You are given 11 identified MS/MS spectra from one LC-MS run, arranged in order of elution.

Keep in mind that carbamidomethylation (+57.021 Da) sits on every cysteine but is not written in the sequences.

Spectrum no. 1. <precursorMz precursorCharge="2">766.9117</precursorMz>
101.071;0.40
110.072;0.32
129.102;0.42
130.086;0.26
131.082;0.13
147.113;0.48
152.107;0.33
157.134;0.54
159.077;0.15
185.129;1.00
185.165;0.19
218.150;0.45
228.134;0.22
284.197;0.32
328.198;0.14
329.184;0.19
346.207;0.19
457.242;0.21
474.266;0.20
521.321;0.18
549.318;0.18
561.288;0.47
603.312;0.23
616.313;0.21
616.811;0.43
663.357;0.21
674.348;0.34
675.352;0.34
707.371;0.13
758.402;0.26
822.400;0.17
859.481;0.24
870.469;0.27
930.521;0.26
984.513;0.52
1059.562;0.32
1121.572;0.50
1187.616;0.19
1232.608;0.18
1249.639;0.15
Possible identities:
* ALVQHNK[Crotonyl]AEQQAK: 0.99
Monoisotopic mass: 1531.8107 Da
Bond coverage: 11 of 12
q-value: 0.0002
Taxon: Escherichia coli
Assignments: 101.07 -> immonium Q; 110.07 -> immonium H; 129.10 -> y1-H2O; 130.09 -> y1-NH3; 147.11 -> y1; 157.13 -> a2; 185.13 -> b2; 218.15 -> y2; 228.13 -> int. VQ; 284.20 -> b3; 328.20 -> y3-H2O; 329.18 -> y3-NH3; 346.21 -> y3; 457.24 -> y4-NH3; 474.27 -> y4; 521.32 -> a5; 549.32 -> b5; 561.29 -> y9 2+; 603.31 -> y5; 616.31 -> y10-H2O 2+; 616.81 -> y10-NH3 2+; 663.36 -> b6; 674.35 -> y6; 758.40 -> p-NH3 2+; 859.48 -> b7; 870.47 -> y7; 930.52 -> b8; 984.51 -> y8; 1059.56 -> b9; 1121.57 -> y9; 1187.62 -> b10; 1232.61 -> y10-NH3; 1249.64 -> y10

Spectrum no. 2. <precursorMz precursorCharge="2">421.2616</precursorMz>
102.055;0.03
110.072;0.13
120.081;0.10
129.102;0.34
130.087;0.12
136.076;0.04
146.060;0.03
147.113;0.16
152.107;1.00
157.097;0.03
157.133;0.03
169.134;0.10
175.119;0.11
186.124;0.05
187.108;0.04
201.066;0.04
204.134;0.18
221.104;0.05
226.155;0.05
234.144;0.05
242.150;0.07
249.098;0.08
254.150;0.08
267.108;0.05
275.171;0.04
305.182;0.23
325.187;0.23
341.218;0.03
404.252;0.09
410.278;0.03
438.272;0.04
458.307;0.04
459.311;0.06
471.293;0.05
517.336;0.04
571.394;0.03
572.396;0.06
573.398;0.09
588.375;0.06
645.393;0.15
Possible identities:
* K[Crotonyl]GAIVTGK: 0.99
Monoisotopic mass: 840.5069 Da
Bond coverage: 7 of 7
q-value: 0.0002
Taxon: Escherichia coli
Assignments: 129.10 -> y1-H2O; 130.09 -> y1-NH3; 147.11 -> y1; 169.13 -> a1; 186.12 -> y2-H2O; 187.11 -> y2-NH3; 204.13 -> y2; 226.16 -> a2; 242.15 -> int. GAI; 254.15 -> b2; 305.18 -> y3; 325.19 -> b3; 341.22 -> int. GAIV; 404.25 -> y4; 410.28 -> a4; 438.27 -> b4; 517.34 -> y5; 588.38 -> y6; 645.39 -> y7

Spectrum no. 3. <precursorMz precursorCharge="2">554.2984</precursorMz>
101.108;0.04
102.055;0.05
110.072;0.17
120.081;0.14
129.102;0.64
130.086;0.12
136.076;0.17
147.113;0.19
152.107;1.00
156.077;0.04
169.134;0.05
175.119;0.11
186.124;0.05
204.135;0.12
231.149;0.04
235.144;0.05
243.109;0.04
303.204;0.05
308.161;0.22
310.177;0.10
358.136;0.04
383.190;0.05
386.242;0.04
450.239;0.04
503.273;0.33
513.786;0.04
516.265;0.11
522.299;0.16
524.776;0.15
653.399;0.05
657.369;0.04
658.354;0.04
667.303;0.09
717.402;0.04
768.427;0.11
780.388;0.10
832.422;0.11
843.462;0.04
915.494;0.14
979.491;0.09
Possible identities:
* KFDAK[Crotonyl]M[Oxidation]VGK: 0.99
Monoisotopic mass: 1106.5794 Da
Bond coverage: 7 of 8
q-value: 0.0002
Taxon: Escherichia coli
Assignments: 101.11 -> a1; 120.08 -> immonium F; 129.10 -> y1-H2O; 130.09 -> y1-NH3; 147.11 -> y1; 186.12 -> y2-H2O; 204.14 -> y2; 303.20 -> y3; 386.24 -> y4-CH4SO; 450.24 -> y4; 522.30 -> p-CH4SO 2+; 653.40 -> y6-CH4SO; 658.35 -> b5; 717.40 -> y6; 768.43 -> y7-CH4SO; 832.42 -> y7; 915.49 -> y8-CH4SO; 979.49 -> y8

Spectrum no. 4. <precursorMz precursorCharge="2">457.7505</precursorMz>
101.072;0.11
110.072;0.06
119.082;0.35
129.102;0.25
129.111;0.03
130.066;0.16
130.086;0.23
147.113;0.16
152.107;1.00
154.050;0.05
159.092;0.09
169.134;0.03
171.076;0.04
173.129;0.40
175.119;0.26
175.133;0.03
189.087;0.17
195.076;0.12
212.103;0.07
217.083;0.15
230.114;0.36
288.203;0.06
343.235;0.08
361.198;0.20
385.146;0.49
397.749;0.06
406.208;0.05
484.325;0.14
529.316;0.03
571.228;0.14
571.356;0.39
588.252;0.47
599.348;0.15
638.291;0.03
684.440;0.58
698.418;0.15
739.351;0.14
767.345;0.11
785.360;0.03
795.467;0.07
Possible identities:
* SEVDLK[Crotonyl]R: 0.90
Monoisotopic mass: 913.4869 Da
Bond coverage: 4 of 6
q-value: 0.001
Taxon: Escherichia coli
Assignments: 175.12 -> y1; 189.09 -> a2; 217.08 -> b2; 484.33 -> y3; 599.35 -> y4; 698.42 -> y5

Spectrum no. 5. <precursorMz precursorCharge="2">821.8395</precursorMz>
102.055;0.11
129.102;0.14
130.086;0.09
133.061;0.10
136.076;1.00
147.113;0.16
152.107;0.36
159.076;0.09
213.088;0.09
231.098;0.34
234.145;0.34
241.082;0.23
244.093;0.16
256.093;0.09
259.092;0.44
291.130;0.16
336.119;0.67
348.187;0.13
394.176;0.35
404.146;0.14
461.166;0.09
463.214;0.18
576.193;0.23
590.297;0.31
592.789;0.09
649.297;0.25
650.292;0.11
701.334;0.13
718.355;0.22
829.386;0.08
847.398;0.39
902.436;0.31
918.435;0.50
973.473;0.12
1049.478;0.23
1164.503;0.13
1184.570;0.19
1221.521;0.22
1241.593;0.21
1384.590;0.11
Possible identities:
* EEYGDMAEQK[Crotonyl]CSK: 0.99
Monoisotopic mass: 1641.6651 Da
Bond coverage: 11 of 12
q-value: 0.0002
Taxon: Escherichia coli
Assignments: 102.06 -> a1; 129.10 -> y1-H2O; 130.09 -> y1-NH3; 136.08 -> immonium Y; 147.11 -> y1; 231.10 -> a2; 234.15 -> y2; 241.08 -> b2-H2O; 259.09 -> b2; 336.12 -> int. YGD; 394.18 -> y3; 404.15 -> b3-H2O; 461.17 -> b4-H2O; 576.19 -> b5-H2O; 590.30 -> y4; 701.33 -> y5-NH3; 718.36 -> y5; 829.39 -> y6-H2O; 847.40 -> y6; 918.44 -> y7; 1049.48 -> y8; 1164.50 -> y9; 1221.52 -> y10; 1384.59 -> y11

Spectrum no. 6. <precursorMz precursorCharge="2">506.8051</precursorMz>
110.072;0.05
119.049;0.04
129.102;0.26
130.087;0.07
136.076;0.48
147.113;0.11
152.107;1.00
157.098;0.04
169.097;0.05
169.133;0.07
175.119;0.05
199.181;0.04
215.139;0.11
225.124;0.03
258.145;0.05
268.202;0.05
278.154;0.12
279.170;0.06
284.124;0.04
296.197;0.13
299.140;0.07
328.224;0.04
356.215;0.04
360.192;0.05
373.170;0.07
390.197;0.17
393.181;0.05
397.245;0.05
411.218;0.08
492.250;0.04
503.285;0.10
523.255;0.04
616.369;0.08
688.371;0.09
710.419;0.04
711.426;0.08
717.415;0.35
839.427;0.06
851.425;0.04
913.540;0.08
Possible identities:
* VK[Crotonyl]TLLNEK: 0.99
Monoisotopic mass: 1011.5964 Da
Bond coverage: 6 of 7
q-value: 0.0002
Taxon: Escherichia coli
Assignments: 129.10 -> y1-H2O; 130.09 -> y1-NH3; 147.11 -> y1; 258.15 -> y2-H2O; 268.20 -> a2; 279.17 -> b2-NH3; 296.20 -> b2; 328.22 -> int. TLL; 373.17 -> y3-NH3; 390.20 -> y3; 397.25 -> b3; 503.29 -> y4; 616.37 -> y5; 717.42 -> y6; 913.54 -> y7

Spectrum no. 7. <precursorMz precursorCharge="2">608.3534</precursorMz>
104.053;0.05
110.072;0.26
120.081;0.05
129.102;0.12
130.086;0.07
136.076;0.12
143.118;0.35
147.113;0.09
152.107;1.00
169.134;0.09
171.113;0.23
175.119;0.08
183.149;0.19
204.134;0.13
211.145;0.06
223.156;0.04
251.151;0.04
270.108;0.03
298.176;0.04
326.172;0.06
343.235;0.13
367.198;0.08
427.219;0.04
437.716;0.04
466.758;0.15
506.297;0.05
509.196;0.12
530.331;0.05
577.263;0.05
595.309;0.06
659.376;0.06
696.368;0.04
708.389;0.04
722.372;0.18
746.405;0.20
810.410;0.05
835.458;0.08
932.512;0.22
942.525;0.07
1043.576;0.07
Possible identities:
* GILPIDTYK[Crotonyl]K: 0.99
Monoisotopic mass: 1214.6911 Da
Bond coverage: 7 of 9
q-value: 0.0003
Taxon: Escherichia coli
Assignments: 129.10 -> y1-H2O; 130.09 -> y1-NH3; 136.08 -> immonium Y; 143.12 -> a2; 147.11 -> y1; 171.11 -> b2; 326.17 -> int. PID; 343.24 -> y2; 427.22 -> int. PIDT; 466.76 -> y7 2+; 506.30 -> y3; 722.37 -> y5; 835.46 -> y6; 932.51 -> y7

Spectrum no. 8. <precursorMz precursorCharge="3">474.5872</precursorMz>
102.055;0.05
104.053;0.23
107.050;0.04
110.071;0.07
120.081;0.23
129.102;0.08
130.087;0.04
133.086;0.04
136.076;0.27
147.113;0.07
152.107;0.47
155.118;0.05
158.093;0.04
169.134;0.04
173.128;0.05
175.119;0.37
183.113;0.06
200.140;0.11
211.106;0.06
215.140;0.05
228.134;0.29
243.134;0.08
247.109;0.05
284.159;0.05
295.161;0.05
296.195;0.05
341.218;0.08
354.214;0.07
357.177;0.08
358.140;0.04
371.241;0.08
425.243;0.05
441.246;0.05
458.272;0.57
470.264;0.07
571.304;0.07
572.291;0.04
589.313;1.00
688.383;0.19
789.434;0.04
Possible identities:
* LNLEYTVMSK[Crotonyl]R: 0.99
Monoisotopic mass: 1420.7384 Da
Bond coverage: 9 of 10
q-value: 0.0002
Taxon: Escherichia coli
Assignments: 102.06 -> immonium E; 104.05 -> immonium M; 136.08 -> immonium Y; 158.09 -> y1-NH3; 175.12 -> y1; 200.14 -> a2; 211.11 -> b2-NH3; 215.14 -> int. LE-CO; 228.13 -> b2; 243.13 -> int. LE; 284.16 -> int. SK[Crotonyl]; 295.16 -> y4 2+; 341.22 -> b3; 354.21 -> y2-NH3; 357.18 -> int. NLE; 371.24 -> y2; 441.25 -> y3-NH3; 458.27 -> y3; 470.26 -> b4; 571.30 -> y4-H2O; 572.29 -> y4-NH3; 589.31 -> y4; 688.38 -> y5; 789.43 -> y6

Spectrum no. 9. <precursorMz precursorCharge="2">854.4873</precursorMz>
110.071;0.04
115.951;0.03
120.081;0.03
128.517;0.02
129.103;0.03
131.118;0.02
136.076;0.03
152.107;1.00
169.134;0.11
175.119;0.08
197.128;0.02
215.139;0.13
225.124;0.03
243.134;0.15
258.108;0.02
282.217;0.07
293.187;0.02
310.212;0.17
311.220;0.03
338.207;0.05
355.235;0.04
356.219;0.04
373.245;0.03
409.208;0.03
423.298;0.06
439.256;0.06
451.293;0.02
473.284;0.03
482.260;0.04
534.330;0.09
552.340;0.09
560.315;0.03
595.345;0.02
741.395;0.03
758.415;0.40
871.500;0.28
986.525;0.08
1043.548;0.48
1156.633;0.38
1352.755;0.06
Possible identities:
* ELLK[Crotonyl]LGDLPTSGQIR: 0.99
Monoisotopic mass: 1706.9567 Da
Bond coverage: 10 of 14
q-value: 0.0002
Taxon: Escherichia coli
Assignments: 175.12 -> y1; 215.14 -> a2; 225.12 -> b2-H2O; 243.13 -> b2; 282.22 -> int. LK[Crotonyl]-CO; 310.21 -> int. LK[Crotonyl]; 338.21 -> b3-H2O; 356.22 -> b3; 423.30 -> int. LLK[Crotonyl]; 473.28 -> y4; 482.26 -> int. K[Crotonyl]LGD; 534.33 -> b4-H2O; 552.34 -> b4; 560.32 -> y5; 741.40 -> y7-NH3; 758.42 -> y7; 871.50 -> y8; 986.53 -> y9; 1043.55 -> y10; 1156.63 -> y11; 1352.76 -> y12

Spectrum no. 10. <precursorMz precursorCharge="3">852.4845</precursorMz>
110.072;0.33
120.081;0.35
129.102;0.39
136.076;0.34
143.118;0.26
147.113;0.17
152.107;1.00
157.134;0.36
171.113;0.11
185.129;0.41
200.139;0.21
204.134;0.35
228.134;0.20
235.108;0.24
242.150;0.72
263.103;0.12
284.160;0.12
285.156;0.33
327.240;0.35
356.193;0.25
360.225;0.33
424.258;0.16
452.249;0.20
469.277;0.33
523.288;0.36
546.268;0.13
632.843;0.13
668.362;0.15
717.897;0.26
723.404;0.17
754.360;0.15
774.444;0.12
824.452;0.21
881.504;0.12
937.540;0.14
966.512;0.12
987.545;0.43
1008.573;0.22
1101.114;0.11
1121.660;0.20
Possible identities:
* IAGINIPDHK[Crotonyl]HAVIALTSIYGVGK: 0.99
Monoisotopic mass: 2554.4271 Da
Bond coverage: 18 of 23
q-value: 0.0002
Taxon: Escherichia coli
Assignments: 110.07 -> immonium H; 129.10 -> y1-H2O; 136.08 -> immonium Y; 143.12 -> int. GI-CO; 147.11 -> y1; 152.11 -> y3 2+; 157.13 -> a2; 171.11 -> int. GI; 185.13 -> b2; 200.14 -> int. IN-CO; 204.13 -> y2; 228.13 -> int. IN; 242.15 -> b3; 285.16 -> int. GIN; 356.19 -> int. AGIN; 360.23 -> y4; 452.25 -> b5-NH3; 469.28 -> b5; 523.29 -> y5; 546.27 -> int. PDHK[Crotonyl]; 632.84 -> b11 2+; 668.36 -> b12 2+; 717.90 -> b13 2+; 723.40 -> y7; 754.36 -> int. PDHK[Crotonyl]HA; 774.44 -> b14 2+; 824.45 -> y8; 881.50 -> y16 2+; 937.54 -> y9; 987.55 -> y18 2+; 1008.57 -> y10; 1101.11 -> y20 2+; 1121.66 -> y11

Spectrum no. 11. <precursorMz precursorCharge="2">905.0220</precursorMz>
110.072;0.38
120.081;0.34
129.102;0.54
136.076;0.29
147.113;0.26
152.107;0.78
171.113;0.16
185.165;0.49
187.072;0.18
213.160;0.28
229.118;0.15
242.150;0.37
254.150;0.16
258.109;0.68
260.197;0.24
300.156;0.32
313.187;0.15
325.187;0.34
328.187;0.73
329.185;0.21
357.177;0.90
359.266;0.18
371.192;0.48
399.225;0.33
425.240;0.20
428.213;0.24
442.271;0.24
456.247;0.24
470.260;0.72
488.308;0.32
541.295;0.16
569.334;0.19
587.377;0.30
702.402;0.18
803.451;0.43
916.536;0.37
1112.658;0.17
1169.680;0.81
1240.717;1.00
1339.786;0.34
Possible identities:
* VLDAAVAGK[Crotonyl]ITDVEVLK: 0.99
Monoisotopic mass: 1808.0295 Da
Bond coverage: 15 of 16
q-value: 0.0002
Taxon: Escherichia coli
Assignments: 129.10 -> y1-H2O; 147.11 -> y1; 171.11 -> int. AV; 185.17 -> a2; 187.07 -> int. DA; 213.16 -> b2; 229.12 -> int. LD; 242.15 -> int. AAV; 254.15 -> int. GK[Crotonyl]; 258.11 -> int. DAA; 260.20 -> y2; 300.16 -> int. LDA; 313.19 -> int. AAVA; 325.19 -> int. AGK[Crotonyl]; 328.19 -> b3; 357.18 -> int. DAAV; 359.27 -> y3; 371.19 -> int. LDAA; 399.23 -> b4; 470.26 -> b5; 488.31 -> y4; 569.33 -> b6; 587.38 -> y5; 702.40 -> y6; 803.45 -> y7; 916.54 -> y8; 1112.66 -> y9; 1169.68 -> y10; 1240.72 -> y11; 1339.79 -> y12

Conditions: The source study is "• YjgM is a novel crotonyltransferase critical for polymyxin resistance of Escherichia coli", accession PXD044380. Taxon: Escherichia coli. The study asks whether lysine crotonylation occurs in Escherichia coli and how the crotonyltransferase YjgM affects polymyxin resistance through crotonylation of PmrA. Crotonylated peptides were enriched from whole-cell protein digests and analysed by LC-MS/MS. Only one wild-type run is deposited here. The sample: material: whole-cell protein; genotype: wild type; extract: crotonyl-lysine peptide enrichment. Proteins were cut into peptides with trypsin. Acquired on Q Exactive with HCD.